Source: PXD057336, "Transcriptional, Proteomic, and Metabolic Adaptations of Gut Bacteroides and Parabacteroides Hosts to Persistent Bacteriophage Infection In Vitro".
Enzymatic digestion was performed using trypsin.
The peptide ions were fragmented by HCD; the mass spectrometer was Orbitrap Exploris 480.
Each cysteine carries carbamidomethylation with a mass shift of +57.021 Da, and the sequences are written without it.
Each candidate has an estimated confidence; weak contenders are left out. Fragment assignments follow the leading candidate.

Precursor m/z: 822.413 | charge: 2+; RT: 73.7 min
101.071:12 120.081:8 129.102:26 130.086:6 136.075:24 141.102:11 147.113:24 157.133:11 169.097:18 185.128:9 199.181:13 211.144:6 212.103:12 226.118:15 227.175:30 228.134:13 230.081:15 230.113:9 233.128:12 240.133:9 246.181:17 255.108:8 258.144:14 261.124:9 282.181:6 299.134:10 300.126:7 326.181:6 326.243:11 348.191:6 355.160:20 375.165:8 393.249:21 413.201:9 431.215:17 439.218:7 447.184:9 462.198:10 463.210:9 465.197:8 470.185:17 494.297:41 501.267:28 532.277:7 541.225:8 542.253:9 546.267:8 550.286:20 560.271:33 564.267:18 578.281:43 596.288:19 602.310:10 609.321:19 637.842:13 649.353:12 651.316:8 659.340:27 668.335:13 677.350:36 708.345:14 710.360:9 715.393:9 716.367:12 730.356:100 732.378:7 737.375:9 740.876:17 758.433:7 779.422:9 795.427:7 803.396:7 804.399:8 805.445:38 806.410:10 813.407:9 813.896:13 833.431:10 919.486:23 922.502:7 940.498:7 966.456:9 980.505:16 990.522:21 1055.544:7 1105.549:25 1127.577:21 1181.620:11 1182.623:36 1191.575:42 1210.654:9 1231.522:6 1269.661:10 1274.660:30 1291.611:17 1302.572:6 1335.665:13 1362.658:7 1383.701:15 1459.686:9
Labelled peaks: 730.36 (y15(2+)), 501.27 (y5), 129.10 (y1-H2O), 1105.55 (y11), 147.11 (y1), 919.49 (y9), 990.52 (y10), 355.16 (int PAGE), 470.19 (int PAGEN[Deamidated]), 1291.61 (y13), 226.12 (int PAG), 258.14 (y3-NH3), 813.90 (prec-NH3(2+)), 157.13 (a2), 602.31 (y6), 813.41 (prec-H2O(2+)), 715.39 (y7), 1459.69 (y15), 185.13 (b2), 541.23 (int PAGEN[Deamidated]A), 120.08 (Imm-F), 1362.66 (y14), 130.09 (y1-NH3), 282.18 (b3)
Call: ALPAGEN[Deamidated]AGFLTPEGAK (99%)
Modified residues: deamidation on N7
Backbone bonds with an ion: 10 of 16